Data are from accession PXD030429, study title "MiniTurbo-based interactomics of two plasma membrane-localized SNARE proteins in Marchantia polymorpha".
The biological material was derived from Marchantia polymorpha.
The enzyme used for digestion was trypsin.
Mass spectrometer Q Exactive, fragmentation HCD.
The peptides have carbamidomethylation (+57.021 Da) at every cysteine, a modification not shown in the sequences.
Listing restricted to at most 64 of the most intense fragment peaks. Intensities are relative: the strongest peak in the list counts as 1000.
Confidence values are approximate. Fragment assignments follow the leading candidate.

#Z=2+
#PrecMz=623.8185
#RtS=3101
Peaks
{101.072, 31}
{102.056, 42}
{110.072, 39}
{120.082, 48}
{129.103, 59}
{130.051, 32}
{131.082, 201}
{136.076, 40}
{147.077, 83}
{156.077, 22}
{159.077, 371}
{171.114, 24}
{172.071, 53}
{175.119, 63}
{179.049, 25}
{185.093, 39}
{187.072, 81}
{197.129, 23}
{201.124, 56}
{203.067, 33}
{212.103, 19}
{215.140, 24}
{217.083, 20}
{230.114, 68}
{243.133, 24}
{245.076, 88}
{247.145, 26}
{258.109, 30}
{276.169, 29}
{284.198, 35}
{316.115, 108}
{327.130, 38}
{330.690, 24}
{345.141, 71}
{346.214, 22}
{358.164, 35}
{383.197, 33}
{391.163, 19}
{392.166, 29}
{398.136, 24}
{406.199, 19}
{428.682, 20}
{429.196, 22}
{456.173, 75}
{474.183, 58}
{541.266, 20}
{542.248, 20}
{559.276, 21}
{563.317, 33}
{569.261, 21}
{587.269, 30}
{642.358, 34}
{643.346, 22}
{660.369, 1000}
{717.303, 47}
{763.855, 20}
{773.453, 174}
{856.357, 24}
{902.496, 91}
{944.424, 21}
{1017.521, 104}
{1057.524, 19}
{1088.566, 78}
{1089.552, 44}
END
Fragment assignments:
102.056,imm(E)
131.082,a2+
159.077,b2+
175.119,y1+
185.093,int PS
187.072,int AD
197.129,int IT-H2O
201.124,int SI
212.103,b3-H2O+
215.140,int IT
217.083,int DE-CO
230.114,b3+
243.133,int EL
245.076,int DE
258.109,int AAD
276.169,y2+
316.115,int ADE
327.130,b4-H2O+
330.690,y6++
345.141,b4+
358.164,int DEL
429.196,int ADEL
456.173,b5-H2O+
474.183,b5+
559.276,a6+
563.317,y5+
569.261,b6-H2O+
587.269,b6+
642.358,y6-H2O+
643.346,y6-NH3+
660.369,y6+
773.453,y7+
902.496,y8+
1017.521,y9+
1088.566,y10+
Candidates: {"SAADELPSSITR": 0.99}
Explained intensity: 78%
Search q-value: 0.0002
Neutral mass: 1245.622 Da
Order not fixed by the main ion series: S1-A2, S8-I10